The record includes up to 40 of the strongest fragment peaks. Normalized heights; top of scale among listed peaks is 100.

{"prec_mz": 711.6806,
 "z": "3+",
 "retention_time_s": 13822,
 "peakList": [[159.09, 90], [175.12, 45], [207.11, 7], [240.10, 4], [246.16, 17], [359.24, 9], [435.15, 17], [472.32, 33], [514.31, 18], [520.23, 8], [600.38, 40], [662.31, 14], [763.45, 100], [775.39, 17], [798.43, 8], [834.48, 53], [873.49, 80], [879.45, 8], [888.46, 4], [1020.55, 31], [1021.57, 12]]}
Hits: {"FVEQQSAYC(cam)WAYQLIAR": "confident, 99%"}
Modifications: carbamidomethylation on C9
Monoisotopic mass: 2132.0149 Da
Mass error: +2.4 ppm
Intensity explained: 68%
Bond coverage: 8 of 16
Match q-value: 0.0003
Annotation:
- 175.12: y1
- 246.16: y2
- 359.24: y3
- 472.32: y4
- 600.38: y5
- 763.45: y6
- 834.48: y7
- 1020.55: y8
- 159.09: immonium W

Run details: Organism(s): Pseudomonas putida KT2440. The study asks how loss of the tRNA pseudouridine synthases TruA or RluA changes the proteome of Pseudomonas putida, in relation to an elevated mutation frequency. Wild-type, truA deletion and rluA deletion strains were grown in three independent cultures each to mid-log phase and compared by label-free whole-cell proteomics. Recorded for this sample: strain: PaW85 (KT2440 isogenic); material: whole cells; genotype: truA deletion; medium: M9 glucose + casamino acids; time: mid-log phase. The sample was digested using trypsin. Spectra were acquired on LTQ Orbitrap XL.